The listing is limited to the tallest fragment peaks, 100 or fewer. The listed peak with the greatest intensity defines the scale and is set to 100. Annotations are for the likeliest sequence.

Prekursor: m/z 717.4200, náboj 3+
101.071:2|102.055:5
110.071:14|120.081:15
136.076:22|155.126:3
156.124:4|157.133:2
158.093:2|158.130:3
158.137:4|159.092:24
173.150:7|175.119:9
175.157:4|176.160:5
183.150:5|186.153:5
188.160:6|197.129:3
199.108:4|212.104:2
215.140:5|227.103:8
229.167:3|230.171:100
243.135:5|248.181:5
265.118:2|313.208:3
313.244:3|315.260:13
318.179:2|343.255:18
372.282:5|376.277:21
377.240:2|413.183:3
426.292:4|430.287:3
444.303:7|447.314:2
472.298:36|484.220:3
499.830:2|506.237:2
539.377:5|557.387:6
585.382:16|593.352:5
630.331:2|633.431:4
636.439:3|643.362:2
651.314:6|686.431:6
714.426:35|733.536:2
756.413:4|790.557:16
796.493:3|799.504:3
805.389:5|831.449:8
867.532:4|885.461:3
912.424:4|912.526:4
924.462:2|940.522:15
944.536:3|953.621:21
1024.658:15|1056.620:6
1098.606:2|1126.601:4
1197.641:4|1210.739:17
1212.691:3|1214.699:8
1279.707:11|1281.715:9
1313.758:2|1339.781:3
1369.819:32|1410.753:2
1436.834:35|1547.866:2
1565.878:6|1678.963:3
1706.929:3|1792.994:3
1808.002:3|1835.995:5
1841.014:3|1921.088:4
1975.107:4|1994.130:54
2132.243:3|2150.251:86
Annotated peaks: 102.055 = immonium E; 136.076 = immonium Y; 159.092 = immonium W; 230.171 = whole tag; 315.260 = a1; 343.255 = b1; 376.277 = y1; 413.183 = internal-PEW; 444.303 = a2; 472.298 = b2; 484.220 = internal-PEWA; 557.387 = a3; 585.382 = b3; 686.431 = a4; 714.426 = b4; 733.536 = y2; 790.557 = y3; 912.526 = a6; 940.522 = b6; 953.621 = y4; 1024.658 = y5; 1098.606 = a7; 1126.601 = b7; 1197.641 = b8; 1210.739 = y6; 1339.781 = y7; 1436.834 = y8; 1547.866 = y9-H2O; 1565.878 = y9; 1678.963 = y10; 1808.002 = y11; 2150.251 = precursor
Peptide matches: {"(+229.16)-LEIEPEWAYGK(+229.16)K(+229.16)": 0.99}
Modified residues: a TMT 6/10/11-plex tag on the N-terminus, a TMT 6/10/11-plex tag on K11 and a TMT 6/10/11-plex tag on K12 | Calculated monoisotopic mass: 2149.2392 Da | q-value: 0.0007 | Protein match: Peptidyl-prolyl cis-trans isomerase FKBP3 (FKBP3, Q00688) | Organism: Homo sapiens | Precursor neutral mass: 2149.238 Da | Residues the ladder does not order: none

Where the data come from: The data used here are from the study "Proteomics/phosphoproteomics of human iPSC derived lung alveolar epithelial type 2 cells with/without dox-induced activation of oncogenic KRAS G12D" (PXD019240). Biological source: Homo sapiens. Recorded for this sample: strain: iPSC line with NKX2-1 GFP and SFTPC tdTomato reporters; material: iPSC-derived alveolar epithelial type 2 cells; genotype: doxycycline-inducible KRAS G12D in AAVS1; extract: whole proteome; tmt mix: doxycycline vs vehicle. The peptides result from digestion with trypsin. Measurements were performed with Q Exactive HF-X as the instrument. The peak lists were processed by MaxQuant, which moves fragments of known charge to their 1+ m/z.